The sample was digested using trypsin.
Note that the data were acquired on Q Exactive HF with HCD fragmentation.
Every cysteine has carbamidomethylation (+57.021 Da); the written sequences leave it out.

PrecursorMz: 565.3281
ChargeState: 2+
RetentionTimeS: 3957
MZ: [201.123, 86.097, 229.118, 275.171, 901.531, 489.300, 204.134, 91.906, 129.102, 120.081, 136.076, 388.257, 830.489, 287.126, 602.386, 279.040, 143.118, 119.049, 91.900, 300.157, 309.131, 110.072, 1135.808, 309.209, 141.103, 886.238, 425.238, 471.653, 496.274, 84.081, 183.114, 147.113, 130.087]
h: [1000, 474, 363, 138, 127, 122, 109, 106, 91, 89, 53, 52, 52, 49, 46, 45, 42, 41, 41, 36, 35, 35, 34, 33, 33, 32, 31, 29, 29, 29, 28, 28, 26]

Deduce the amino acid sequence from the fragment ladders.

The precursor sits at m/z 565.3281 with charge 2+, so the neutral mass is 1128.642 Da.

In the y series, reading runs from the C-terminus and begins at water plus a proton (19.018):
y1 147.113: +128.095 = K
y2 204.134: +57.021 = G
y3 275.171: +71.037 = A
y4 388.257: +113.086 = L/I
y5 489.300: +101.043 = T
y6 602.386: +113.086 = L/I
y8 830.489: +228.103 = a gap that could be D + L/I, or E + V, or M + P, or N + N
y9 901.531: +71.042 = A
MH+ minus the last y ion: 228.12 = a gap that could be D + L/I, or E + V

b series from the N-terminal end, starting value H+ (1.007):
b2 229.118: +228.111 = a gap that could be D + L/I, or E + V, or M + P
b3 300.157: +71.039 = A

Putting the steps together: <228.111>A<228.103>LTLAGK. This is not a full sequence. L = Leu or Ile.

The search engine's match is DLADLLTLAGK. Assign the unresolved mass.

DL accounts for the 228.111 gap (calc. 228.111).
DL accounts for the 228.103 gap (calc. 228.111).
Calculated mass 1128.639 Da; observed 1128.642 Da.

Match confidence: 99%
Assignments:
84.081: imm K-17
86.097: imm L/I
129.102: y1-18
130.087: y1-17
147.113: y1
201.123: a2
204.134: y2
229.118: b2
275.171: y3
300.157: b3
388.257: y4
489.300: y5
602.386: y6
830.489: y8
901.531: y9